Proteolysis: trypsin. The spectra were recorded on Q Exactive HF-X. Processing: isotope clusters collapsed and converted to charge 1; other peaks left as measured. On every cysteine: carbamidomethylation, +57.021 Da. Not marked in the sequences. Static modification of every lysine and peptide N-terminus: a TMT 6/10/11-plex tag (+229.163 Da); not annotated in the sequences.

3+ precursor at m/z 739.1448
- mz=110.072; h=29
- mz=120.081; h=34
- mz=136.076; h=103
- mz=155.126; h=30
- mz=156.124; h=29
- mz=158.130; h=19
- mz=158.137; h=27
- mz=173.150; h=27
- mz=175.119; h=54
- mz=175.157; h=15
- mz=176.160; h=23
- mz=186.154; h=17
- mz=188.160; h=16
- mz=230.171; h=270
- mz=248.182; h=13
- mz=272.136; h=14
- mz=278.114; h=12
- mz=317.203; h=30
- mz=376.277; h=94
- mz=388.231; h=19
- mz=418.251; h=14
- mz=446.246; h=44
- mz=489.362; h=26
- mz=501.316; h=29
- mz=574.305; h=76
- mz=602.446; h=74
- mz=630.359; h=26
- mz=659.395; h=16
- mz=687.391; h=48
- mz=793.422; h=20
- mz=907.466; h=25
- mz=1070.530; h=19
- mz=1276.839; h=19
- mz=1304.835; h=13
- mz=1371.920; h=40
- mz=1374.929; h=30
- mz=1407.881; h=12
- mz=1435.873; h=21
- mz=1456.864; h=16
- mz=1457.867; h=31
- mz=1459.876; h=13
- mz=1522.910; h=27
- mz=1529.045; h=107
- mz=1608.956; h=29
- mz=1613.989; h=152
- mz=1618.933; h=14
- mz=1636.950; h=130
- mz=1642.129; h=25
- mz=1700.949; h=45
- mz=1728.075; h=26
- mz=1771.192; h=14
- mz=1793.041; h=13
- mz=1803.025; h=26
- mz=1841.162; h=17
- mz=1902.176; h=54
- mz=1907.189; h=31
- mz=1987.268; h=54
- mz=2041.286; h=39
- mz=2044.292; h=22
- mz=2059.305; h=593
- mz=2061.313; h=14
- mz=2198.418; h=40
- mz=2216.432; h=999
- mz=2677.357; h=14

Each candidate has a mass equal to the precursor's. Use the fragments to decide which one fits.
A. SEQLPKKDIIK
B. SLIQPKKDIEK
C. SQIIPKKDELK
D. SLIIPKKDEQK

Answer: A
The number of matched b and y ions is 10 for A, 2 for B, 4 for C and 2 for D.

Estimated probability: 99%
Assignments: 376.277 is y1+, 489.362 is y2+, 602.446 is y3+, 1529.045 is y7+, 1642.129 is y8+, 317.203 is b1+, 446.246 is b2+, 574.305 is b3+, 687.391 is b4+, 1613.989 is b8+, 418.251 is a2+, 659.395 is a4+, 230.171 is intact tag